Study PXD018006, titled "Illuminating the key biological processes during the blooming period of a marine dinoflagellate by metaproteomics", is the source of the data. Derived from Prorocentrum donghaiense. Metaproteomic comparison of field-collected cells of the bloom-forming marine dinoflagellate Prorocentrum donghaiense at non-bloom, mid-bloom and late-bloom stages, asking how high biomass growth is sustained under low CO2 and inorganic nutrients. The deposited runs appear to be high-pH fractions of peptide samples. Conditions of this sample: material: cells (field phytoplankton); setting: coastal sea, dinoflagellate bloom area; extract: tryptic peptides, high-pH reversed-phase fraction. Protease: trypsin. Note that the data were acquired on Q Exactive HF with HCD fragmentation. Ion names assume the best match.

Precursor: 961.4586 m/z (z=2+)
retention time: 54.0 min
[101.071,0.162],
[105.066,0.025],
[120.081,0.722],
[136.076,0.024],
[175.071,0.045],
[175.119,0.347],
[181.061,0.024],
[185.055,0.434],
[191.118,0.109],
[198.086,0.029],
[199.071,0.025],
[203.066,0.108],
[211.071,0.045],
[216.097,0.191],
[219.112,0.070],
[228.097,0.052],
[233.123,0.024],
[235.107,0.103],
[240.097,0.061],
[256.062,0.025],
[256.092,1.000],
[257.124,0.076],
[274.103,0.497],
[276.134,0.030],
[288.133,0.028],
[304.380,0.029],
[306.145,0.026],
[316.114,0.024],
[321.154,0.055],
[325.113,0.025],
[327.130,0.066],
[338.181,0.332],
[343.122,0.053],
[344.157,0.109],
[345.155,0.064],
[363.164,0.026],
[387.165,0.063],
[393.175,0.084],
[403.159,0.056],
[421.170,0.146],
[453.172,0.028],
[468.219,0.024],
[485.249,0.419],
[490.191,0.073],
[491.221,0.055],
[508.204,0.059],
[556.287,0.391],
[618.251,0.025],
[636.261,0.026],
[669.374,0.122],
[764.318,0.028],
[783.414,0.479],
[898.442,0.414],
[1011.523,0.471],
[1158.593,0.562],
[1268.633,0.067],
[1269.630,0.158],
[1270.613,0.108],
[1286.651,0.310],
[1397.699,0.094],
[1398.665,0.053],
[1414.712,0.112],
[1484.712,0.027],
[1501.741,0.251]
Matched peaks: 101.071 Q immonium, 120.081 F immonium, 136.076 Y immonium, 175.071 a2, 175.119 y1, 185.055 b2-18, 191.118 AF-28 internal, 198.086 SQ-18 internal, 203.066 b2, 216.097 SQ internal, 219.112 AF internal, 235.107 FS internal, 256.092 b3-18, 257.124 QQ internal, 274.103 b3, 276.134 QF internal, 288.133 SAF-18 internal, 306.145 SAF internal, 321.154 y2-17, 338.181 y2, 344.157 SQQ internal, 345.155 FSQ-18 internal, 363.164 FSQ internal, 393.175 a4, 403.159 b4-18, 421.170 b4, 468.219 y3-17, 485.249 y3, 490.191 b5-18, 491.221 FSQQ internal, 508.204 b5, 556.287 y4, 618.251 b6-18, 636.261 b6, 669.374 y5, 764.318 b7, 783.414 y6, 898.442 y7, 1011.523 y8, 1158.593 y9, 1268.633 y10-18, 1269.630 y10-17, 1286.651 y10, 1414.712 y11, 1484.712 y12-17, 1501.741 y12
Match: DSAFSQQFLDNLAFYR, probability 0.99
PTMs: none
Formula: C88H124N22O27
Precursor error: +1.1 ppm
Matched intensity: 92%
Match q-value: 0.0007